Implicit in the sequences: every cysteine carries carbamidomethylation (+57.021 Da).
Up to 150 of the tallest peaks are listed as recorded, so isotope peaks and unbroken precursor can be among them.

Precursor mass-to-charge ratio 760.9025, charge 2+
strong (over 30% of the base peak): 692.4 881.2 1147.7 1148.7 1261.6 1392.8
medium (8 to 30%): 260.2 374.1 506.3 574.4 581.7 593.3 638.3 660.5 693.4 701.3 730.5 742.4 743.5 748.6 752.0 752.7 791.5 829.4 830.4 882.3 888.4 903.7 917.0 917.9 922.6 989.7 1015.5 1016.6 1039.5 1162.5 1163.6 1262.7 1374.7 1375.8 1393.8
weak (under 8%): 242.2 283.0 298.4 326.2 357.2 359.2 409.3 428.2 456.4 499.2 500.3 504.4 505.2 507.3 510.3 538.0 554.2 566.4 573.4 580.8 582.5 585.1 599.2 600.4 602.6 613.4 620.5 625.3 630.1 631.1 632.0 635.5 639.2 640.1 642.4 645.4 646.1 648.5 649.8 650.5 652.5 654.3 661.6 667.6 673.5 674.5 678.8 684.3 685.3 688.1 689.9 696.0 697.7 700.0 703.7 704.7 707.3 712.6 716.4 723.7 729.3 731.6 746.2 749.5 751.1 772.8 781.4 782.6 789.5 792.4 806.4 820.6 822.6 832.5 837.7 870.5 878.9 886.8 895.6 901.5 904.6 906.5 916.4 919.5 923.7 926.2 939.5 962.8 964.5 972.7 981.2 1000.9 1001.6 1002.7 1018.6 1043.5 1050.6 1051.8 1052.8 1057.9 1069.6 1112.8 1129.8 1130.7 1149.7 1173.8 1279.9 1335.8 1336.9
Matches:
  KGGMPQMVGEFVLK: almost certain
Mods: none
Elemental formula: C68H113N17O18S2
Theoretical neutral mass: 1519.7891 Da
Precursor mass error: +0.9 ppm
Bond coverage: 11 of 13
From protein: NitT/TauT family transport system substrate-binding protein (HNR31_000644, A0A7V9Z4H2)
Measured neutral mass: 1519.790 Da
Fragment ions: 242.2 is y2-H2O; 260.2 is y2; 357.2 is b4-NH3; 374.1 is b4; 506.3 is y4; 507.3 is y4 isotope; 574.4 is y10++; 635.5 is y5; 692.4 is y6; 693.4 is y6 isotope; 752.0 is p-H2O++; 791.5 is y7; 792.4 is y7 isotope; 829.4 is b8; 830.4 is b8 isotope; 922.6 is y8; 923.7 is y8 isotope; 1015.5 is b10; 1016.6 is b10 isotope; 1050.6 is y9; 1147.7 is y10; 1148.7 is y10 isotope; 1162.5 is b11; 1163.6 is b11 isotope; 1261.6 is b12; 1262.7 is b12 isotope; 1374.7 is b13; 1375.8 is y13-NH3; 1392.8 is y13; 1393.8 is y13 isotope

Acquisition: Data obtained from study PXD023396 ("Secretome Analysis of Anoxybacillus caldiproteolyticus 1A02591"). Organism(s): Thermaerobacillus caldiproteolyticus. Peptides were generated by digestion with trypsin. Data were collected with CID fragmentation on LTQ Orbitrap Elite. Expect fragment mass errors of up to 0.5 m/z.